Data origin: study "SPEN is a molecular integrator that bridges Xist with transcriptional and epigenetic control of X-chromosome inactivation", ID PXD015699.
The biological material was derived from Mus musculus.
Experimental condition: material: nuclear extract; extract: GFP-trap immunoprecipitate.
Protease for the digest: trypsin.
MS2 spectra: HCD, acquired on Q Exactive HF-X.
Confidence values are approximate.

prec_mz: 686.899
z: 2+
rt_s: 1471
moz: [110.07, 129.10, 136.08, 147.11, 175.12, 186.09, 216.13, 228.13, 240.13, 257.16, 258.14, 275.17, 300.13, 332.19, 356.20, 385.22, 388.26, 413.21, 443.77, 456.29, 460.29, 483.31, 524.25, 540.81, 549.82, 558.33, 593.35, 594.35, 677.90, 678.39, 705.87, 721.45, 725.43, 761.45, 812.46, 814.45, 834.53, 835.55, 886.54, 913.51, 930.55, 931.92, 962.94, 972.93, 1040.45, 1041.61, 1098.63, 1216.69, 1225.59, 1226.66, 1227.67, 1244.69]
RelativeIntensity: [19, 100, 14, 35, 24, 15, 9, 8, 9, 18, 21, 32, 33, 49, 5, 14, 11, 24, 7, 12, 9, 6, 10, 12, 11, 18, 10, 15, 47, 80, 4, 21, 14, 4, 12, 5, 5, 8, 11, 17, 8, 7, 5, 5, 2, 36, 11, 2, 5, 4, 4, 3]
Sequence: RINVELSTKGQK, confident
Modifications: none
Calculated mass: 1371.7834 Da
Matched intensity: 57%
Bonds covered: 9 of 11
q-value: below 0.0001
Observed mass: 1371.783 Da
Matched peaks: 129.10 is y1-H2O | 147.11 is y1 | 186.09 is int GQ | 228.13 is int IN | 257.16 is y2-H2O | 258.14 is y2-NH3 | 275.17 is y2 | 332.19 is y3 | 460.29 is y4 | 483.31 is b4 | 540.81 is b10-H2O²⁺ | 549.82 is b10²⁺ | 678.39 is prec-NH3²⁺ | 725.43 is b6 | 761.45 is y7 | 812.46 is b7 | 913.51 is b8 | 1041.61 is b9 | 1098.63 is b10 | 1216.69 is y11